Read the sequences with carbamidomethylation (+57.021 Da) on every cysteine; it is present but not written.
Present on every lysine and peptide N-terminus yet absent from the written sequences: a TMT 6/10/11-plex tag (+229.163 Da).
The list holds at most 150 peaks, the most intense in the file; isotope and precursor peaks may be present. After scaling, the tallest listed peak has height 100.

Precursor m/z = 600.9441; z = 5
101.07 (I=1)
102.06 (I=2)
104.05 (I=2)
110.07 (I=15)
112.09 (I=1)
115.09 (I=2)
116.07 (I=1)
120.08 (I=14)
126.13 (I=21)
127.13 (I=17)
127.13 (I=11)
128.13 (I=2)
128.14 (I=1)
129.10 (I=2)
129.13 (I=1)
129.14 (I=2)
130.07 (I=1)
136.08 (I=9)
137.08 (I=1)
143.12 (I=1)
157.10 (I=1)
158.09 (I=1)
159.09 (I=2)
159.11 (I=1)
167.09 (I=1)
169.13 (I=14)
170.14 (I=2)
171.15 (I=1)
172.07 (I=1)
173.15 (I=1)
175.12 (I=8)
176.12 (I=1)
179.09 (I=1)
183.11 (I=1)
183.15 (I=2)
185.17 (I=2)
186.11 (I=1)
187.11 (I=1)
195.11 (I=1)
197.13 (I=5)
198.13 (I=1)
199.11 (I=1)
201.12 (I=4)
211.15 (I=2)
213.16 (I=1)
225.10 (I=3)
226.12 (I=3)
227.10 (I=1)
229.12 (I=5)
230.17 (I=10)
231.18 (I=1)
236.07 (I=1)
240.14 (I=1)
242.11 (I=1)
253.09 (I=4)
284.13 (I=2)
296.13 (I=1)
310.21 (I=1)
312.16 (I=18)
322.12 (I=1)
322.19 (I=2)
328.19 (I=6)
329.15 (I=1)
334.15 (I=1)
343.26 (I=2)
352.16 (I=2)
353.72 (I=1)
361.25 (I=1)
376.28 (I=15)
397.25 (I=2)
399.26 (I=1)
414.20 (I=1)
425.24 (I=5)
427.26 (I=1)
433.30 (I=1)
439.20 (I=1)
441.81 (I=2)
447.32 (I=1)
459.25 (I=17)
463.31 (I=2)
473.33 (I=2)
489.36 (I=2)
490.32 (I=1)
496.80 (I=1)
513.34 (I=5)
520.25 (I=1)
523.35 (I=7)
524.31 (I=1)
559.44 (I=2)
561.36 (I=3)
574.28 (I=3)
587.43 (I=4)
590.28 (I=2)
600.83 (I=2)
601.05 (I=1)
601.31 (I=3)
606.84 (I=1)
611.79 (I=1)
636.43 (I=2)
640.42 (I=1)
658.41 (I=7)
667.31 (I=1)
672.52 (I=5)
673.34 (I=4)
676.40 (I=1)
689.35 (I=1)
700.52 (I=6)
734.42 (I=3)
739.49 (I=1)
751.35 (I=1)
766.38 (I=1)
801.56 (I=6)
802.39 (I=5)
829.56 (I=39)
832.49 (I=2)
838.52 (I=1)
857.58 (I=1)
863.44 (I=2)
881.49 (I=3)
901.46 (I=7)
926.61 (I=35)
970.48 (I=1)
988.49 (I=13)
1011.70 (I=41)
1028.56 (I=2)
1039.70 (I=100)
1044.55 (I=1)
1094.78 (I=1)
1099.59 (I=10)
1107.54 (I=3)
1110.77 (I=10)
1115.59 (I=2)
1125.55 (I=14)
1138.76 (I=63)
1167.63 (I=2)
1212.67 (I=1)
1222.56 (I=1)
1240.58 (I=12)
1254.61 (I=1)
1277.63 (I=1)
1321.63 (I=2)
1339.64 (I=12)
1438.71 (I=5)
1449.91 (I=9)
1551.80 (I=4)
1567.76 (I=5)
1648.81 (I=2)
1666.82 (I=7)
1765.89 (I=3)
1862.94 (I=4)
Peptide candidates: {"KIEPLVPVDLVVDHSVQ[Deamidated]VDHFR": "99%"}
Modifications: deamidation on Q17
Precursor mass error: -0.3 ppm
Share of listed intensity explained: 80%
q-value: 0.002
From protein: Aconitate hydratase (acnA, Q0K8F1)
Location: 117-138
Organism: Cupriavidus necator
Order not fixed by the main ion series: none
Ions assigned: 175.12 -> y1, 322.19 -> y2, 459.25 -> y3, 574.28 -> y4, 673.34 -> y5, 802.39 -> y6, 901.46 -> y7, 988.49 -> y8, 1125.55 -> y9, 1240.58 -> y10, 414.20 -> y10³⁺, 1339.64 -> y11, 1438.71 -> y12, 1551.80 -> y13, 1666.82 -> y14, 1765.89 -> y15, 1862.94 -> y16, 587.43 -> b1, 700.52 -> b2, 829.56 -> b3, 926.61 -> b4, 1039.70 -> b5, 1138.76 -> b6, 1449.91 -> b9, 158.09 -> y1-NH3, 970.48 -> y8-H2O, 1107.54 -> y9-H2O, 1222.56 -> y10-H2O, 611.79 -> y10-H2O²⁺, 1321.63 -> y11-H2O, 1648.81 -> y14-H2O, 559.44 -> a1, 672.52 -> a2, 801.56 -> a3, 1011.70 -> a5, 1110.77 -> a6, 159.11 -> SV-CO internal, 169.13 -> VP-CO internal, 183.15 -> PL-CO internal, 185.17 -> LV-CO internal, 187.11 -> SV internal, 197.13 -> VP internal, 199.11 -> EP-CO internal, 201.12 -> DL-CO internal, 211.15 -> PL internal, 213.16 -> LV internal, 225.10 -> HS internal, 227.10 -> EP internal, 229.12 -> DL internal, 253.09 -> DH internal, 310.21 -> PLV internal, 312.16 -> PVD internal, 328.19 -> VDL internal, 352.16 -> VDH internal, 425.24 -> PVDL internal, 427.26 -> VDLV internal, 439.20 -> VDHS internal, 524.31 -> PVDLV internal, 102.06 -> imm E, 110.07 -> imm H, 112.09 -> imm R-NH3, 120.08 -> imm F, 230.17 -> tag ion, 126.13 -> tag reporter, 127.13 -> tag reporter, 127.13 -> tag reporter, 128.13 -> tag reporter, 128.14 -> tag reporter, 129.13 -> tag reporter, 129.14 -> tag reporter, 170.14 -> VP-CO internal+i, 176.12 -> y1+i, 198.13 -> VP internal+i, 231.18 -> tag ion+i

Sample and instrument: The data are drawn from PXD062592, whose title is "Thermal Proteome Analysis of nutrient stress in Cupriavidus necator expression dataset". Sample species: Cupriavidus necator H16. Protease for the digest: trypsin. Tandem mass spectra were obtained on Q Exactive. Multiply charged fragments may be listed at their singly charged m/z, since the data were charge-deconvoluted.